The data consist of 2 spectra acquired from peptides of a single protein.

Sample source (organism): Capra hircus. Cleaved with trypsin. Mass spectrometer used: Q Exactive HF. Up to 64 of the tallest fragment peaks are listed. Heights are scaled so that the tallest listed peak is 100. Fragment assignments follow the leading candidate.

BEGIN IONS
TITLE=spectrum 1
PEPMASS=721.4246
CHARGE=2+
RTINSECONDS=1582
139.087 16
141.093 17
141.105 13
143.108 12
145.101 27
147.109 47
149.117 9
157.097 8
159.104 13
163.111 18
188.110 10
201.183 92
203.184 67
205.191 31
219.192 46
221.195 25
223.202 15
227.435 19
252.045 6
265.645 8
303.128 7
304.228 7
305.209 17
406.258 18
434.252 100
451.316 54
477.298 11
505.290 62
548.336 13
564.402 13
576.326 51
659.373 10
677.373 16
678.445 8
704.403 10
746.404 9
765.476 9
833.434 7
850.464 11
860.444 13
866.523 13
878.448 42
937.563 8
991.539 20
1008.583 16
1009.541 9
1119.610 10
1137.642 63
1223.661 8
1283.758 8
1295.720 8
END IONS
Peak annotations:
451.316: y1 +K[iTRAQ8plex]
564.402: y2 +L
678.445: y3 +N
765.476: y4 +S
866.523: y5 +T
937.563: y6 +A
1008.583: y7 +A
434.252: b1 +[iTRAQ8plex]-E
505.290: b2 +A
576.326: b3 +A
677.373: b4 +T
878.448: b6 +SN
991.539: b7 +L
659.373: b4-H2O
746.404: b5-H2O
860.444: b6-H2O
406.258: a1
477.298: a2
548.336: a3
303.128: internal TSN
305.209: cleaved tag
Best candidate: [iTRAQ8plex]-EAATSNLK[iTRAQ8plex]
How sure: almost certain

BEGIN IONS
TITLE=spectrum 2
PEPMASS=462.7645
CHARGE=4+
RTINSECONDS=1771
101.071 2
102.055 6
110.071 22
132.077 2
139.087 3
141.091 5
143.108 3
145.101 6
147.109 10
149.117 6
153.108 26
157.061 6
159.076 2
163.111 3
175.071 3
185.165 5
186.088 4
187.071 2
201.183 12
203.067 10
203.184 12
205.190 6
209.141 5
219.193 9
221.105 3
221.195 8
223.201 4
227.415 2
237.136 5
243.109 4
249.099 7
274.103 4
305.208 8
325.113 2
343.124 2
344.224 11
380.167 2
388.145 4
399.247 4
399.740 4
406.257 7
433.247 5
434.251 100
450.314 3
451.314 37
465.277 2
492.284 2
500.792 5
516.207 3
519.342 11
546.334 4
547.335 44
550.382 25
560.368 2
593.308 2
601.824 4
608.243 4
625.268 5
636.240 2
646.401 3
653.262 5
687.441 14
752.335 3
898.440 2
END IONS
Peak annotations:
451.314: y1 +K[iTRAQ8plex]
550.382: y2 +V
687.441: y3 +H
344.224: y3++
465.277: y5++ +NQ
500.792: y6++ +A
601.824: y8++ +SD
434.251: b1 +[iTRAQ8plex]-E
547.335: b2 +L
646.401: b3 +V
399.740: y4-NH3++
492.284: y6-NH3++
593.308: y8-NH3++
406.257: a1
519.342: a2
159.076: internal DA-CO
175.071: internal SD-CO
186.088: internal AN
187.071: internal DA
203.067: internal SD
243.109: internal NQ
274.103: internal SDA
380.167: internal NQH
388.145: internal SDAN
101.071: imm(Q)
102.055: imm(E)
110.071: imm(H)
305.208: cleaved tag
Best candidate: [iTRAQ8plex]-ELVSDANQHVK[iTRAQ8plex]
How sure: almost certain

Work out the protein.
Protein phosphatase 2 scaffold subunit Aalpha (PPP2R1A, A0A8C2R6Y7).

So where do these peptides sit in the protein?
ELVSDANQHVK (332-342), EAATSNLK (460-467).

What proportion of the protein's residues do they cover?
They cover 3% of the protein, 19 of its 614 residues.